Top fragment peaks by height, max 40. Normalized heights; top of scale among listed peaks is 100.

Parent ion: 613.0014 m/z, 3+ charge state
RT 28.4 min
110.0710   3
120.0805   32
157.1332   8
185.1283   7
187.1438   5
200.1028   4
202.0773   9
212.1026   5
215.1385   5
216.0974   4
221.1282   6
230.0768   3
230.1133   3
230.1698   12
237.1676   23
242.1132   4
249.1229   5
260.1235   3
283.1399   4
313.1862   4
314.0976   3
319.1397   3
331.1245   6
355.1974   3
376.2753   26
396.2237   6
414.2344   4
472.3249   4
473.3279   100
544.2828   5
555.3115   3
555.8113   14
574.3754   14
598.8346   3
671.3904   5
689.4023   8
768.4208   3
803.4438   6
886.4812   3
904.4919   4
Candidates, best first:
1. LAQTLSATFTNDTPK(+229.16) (0.99)
Mods: a TMT 6/10/11-plex tag on K15
Elemental formula: C78[13C]4H134N19[15N]O27
Calculated mass: 1835.9832 Da
Precursor mass error: -0.4 ppm
Intensity explained: 86%
Bonds covered: 9 of 14
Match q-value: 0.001
Neutral mass: 1835.982 Da
Order not shown by the fragments: L1-A2, L5-F9
What each peak is: {"473.3279": "y2", "120.0805": "imm(F)", "376.2753": "y1", "237.1676": "y2++", "574.3754": "y3", "230.1698": "whole tag", "689.4023": "y4", "157.1332": "a2", "185.1283": "b2", "331.1245": "TND internal", "221.1282": "TF-CO internal", "803.4438": "y5", "396.2237": "b4-H2O", "212.1026": "QT-H2O internal", "249.1229": "TF internal", "671.3904": "y4-H2O", "215.1385": "TL internal", "187.1438": "TL-CO internal", "242.1132": "SAT-H2O internal", "414.2344": "b4", "313.1862": "b3", "904.4919": "y6", "216.0974": "TN internal", "200.1028": "AQ internal", "230.0768": "ND internal", "230.1133": "QT internal", "768.4208": "b8-H2O", "260.1235": "SAT internal", "886.4812": "y6-H2O"}

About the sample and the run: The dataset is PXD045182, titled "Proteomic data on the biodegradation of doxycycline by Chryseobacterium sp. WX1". The sample is from Chryseobacterium sp. P567. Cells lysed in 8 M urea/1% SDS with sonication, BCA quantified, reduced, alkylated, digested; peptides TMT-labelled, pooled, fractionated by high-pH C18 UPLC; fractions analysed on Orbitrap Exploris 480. Recorded for this sample: strain: WX1; material: cells; time: 24 h; medium: doxycycline degradation medium. enzyme=trypsin. MS2 spectra: HCD, acquired on Orbitrap Exploris 480.